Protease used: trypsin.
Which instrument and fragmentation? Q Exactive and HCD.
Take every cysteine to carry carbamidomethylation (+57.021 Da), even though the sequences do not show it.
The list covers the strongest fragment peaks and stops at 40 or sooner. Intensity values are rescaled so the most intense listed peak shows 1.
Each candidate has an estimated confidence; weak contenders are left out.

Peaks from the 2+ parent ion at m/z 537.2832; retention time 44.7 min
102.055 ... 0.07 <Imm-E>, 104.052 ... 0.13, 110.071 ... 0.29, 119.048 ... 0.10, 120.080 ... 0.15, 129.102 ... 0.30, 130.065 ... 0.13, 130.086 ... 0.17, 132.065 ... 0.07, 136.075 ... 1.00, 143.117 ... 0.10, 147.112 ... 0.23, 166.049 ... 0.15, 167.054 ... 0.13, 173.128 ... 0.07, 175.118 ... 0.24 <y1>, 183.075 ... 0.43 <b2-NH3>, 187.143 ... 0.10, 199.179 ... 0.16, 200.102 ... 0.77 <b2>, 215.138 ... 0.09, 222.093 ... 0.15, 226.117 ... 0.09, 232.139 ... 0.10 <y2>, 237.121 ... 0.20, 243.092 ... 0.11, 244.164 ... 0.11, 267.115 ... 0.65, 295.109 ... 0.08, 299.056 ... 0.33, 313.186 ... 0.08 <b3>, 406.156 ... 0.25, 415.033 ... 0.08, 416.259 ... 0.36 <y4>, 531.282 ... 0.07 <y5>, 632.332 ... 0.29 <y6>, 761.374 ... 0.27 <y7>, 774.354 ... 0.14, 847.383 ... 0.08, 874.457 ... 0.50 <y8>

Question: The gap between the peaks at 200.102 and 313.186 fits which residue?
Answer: The distance between the peaks is 113.084, which fits the residue mass of leucine or isoleucine (L/I), 113.084.

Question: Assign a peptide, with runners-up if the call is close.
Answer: AQLETDALGR
Assignment confidence: 0.99

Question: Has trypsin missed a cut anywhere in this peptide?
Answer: There are none.

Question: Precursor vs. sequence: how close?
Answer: The calculated value is m/z 537.2829, and the resulting error is +0.5 ppm.

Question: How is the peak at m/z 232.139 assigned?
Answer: m/z 232.139 is identified as y2, representing the last 2 residues (GR), charge 1+.

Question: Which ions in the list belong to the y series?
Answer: y1, y2, y4, y5, y6, y7 and y8.